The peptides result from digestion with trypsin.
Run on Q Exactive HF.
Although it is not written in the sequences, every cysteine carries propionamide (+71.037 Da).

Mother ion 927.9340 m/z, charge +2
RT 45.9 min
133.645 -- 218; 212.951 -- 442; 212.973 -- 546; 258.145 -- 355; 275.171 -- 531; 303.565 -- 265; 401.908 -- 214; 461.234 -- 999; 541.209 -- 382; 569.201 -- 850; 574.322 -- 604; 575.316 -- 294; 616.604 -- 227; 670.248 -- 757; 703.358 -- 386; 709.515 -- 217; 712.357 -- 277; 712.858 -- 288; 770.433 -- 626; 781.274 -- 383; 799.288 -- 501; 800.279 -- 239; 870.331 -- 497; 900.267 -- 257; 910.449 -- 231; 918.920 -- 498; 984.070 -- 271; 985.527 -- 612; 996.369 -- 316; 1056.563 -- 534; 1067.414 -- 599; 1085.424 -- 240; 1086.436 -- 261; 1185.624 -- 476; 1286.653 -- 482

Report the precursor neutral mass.
Multiplying (m/z − 1.00728) by 2 gives a neutral mass of 1853.853 Da.

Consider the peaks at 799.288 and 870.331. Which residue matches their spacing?
The match is alanine (A): gap 71.043, residue mass 71.037.

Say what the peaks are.
ion	m/z
y2-NH3	258.145
y2	275.171
y4	461.234
a4	541.209
b4	569.201
y5	574.322
b5	670.248
y14-H2O++	703.358
y14++	712.357
y14++ isotope	712.858
y7	770.433
b6-H2O	781.274
b6	799.288
b7	870.331
precursor-H2O++	918.920
y10	985.527
b9-H2O	996.369
y11	1056.563
b10-H2O	1067.414
b10	1085.424
b10 isotope	1086.436
y12	1185.624
y13	1286.653

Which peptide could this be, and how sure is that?
1) [Acetyl]-MEEHTEAGSAPVLGEQK (confidence 0.99)

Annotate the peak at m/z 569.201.
m/z 569.201 = b4; the first 4 residues (MEEH), charge 1+.

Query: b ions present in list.
b4, b5, b6, b7 and b10.

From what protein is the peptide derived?
Sodium/glucose cotransporter 2 (SLC5A2, Q6XUI1), residues 1 to 17.